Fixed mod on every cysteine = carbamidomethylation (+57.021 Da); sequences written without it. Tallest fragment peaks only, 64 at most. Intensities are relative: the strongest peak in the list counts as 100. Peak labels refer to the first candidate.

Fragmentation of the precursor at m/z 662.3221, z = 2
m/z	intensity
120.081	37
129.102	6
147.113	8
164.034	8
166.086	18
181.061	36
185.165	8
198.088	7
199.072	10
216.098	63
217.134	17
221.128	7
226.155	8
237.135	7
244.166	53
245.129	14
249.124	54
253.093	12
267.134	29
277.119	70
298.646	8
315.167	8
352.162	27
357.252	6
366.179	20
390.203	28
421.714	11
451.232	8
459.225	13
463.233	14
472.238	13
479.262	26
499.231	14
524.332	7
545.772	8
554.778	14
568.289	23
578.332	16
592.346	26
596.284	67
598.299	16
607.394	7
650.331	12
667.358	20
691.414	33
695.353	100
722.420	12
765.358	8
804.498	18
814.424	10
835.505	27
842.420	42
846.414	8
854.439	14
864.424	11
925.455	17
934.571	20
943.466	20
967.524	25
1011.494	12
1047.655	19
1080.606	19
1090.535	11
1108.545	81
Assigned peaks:
- imm. F, 120.081
- y1, 166.086
- b2-H2O, 198.088
- b2-NH3, 199.072
- b2, 216.098
- y2-H2O, 249.124
- y2, 267.134
- VDH internal, 352.162
- VDHV internal, 451.232
- PFVD internal, 459.225
- FVDH internal, 499.231
- y9-H2O++, 545.772
- y9++, 554.778
- PFVDH internal, 596.284
- y5, 650.331
- PFVDHV internal, 695.353
- y6, 765.358
- y7-H2O, 846.414
- y7, 864.424
- y8, 1011.494
- y9-H2O, 1090.535
- y9, 1108.545
Best hit: SQPFVDHVFTF
Match confidence: 0.99
Modifications: none
Molecular formula: C64H86N14O17
Intensity explained: 44%
Cleavages seen: 7 of 10
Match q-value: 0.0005
Protein match: Ribosome biogenesis protein BRX1 homolog (Brix1, Q9DCA5)
Organism: Mus musculus
Neutral mass: 1322.630 Da
Order not shown by the fragments: S1-Q2, H7-F9

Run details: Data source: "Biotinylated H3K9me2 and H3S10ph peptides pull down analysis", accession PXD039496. Species sampled: Mus musculus. The sample: strain: EGFP-SSC cell line; material: spermatogonial stem cell lysate; treatment: H3S10ph peptide bait; time: 48 h differentiation co-culture; extract: biotin-streptavidin peptide pull-down, on-bead digest. Enzymatic digestion was performed using trypsin. The peptides were measured on Orbitrap Fusion Lumos. Fragment peaks have been charge-reduced to 1+ wherever their charge could be determined.